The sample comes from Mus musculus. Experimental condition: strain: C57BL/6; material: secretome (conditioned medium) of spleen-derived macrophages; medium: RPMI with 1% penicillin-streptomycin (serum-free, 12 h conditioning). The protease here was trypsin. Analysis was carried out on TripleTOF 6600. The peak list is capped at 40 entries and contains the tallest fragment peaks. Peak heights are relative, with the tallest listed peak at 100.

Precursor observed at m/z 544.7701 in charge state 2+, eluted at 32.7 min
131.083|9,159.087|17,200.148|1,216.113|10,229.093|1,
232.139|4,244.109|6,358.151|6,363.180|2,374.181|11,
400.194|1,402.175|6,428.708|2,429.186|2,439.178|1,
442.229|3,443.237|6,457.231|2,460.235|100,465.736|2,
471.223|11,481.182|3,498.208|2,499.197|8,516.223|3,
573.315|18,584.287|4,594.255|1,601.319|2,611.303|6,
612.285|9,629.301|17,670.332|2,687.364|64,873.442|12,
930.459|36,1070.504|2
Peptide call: GTNEVQEVGR (confidence 0.90)
Elemental formula: C43H73N15O18
Calculated mass: 1087.5258 Da
Precursor mass error: -0.1 ppm
Share of listed intensity explained: 69%
Backbone bonds with an ion: 4 of 9
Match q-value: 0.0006
Precursor neutral mass: 1087.526 Da
Order not shown by the fragments: G1-T2, N3-E4, V5-Q6, E7-V8, G9-R10
Peak identities:
131.083|9 <a2>,159.087|17 <?>,200.148|1 <?>,216.113|10 <?>,229.093|1 <?>,
232.139|4 <y2>,244.109|6 <?>,358.151|6 <?>,363.180|2 <?>,374.181|11 <?>,
400.194|1 <y7-NH3++>,402.175|6 <b4>,428.708|2 <?>,429.186|2 <?>,439.178|1 <?>,
442.229|3 <y4-H2O>,443.237|6 <y4-NH3>,457.231|2 <y8-NH3++>,460.235|100 <y4>,465.736|2 <y8++>,
471.223|11 <int. NEVQ>,481.182|3 <?>,498.208|2 <?>,499.197|8 <?>,516.223|3 <?>,
573.315|18 <?>,584.287|4 <?>,594.255|1 <?>,601.319|2 <?>,611.303|6 <?>,
612.285|9 <b6-NH3>,629.301|17 <b6>,670.332|2 <y6-NH3>,687.364|64 <y6>,873.442|12 <?>,
930.459|36 <y8>,1070.504|2 <?>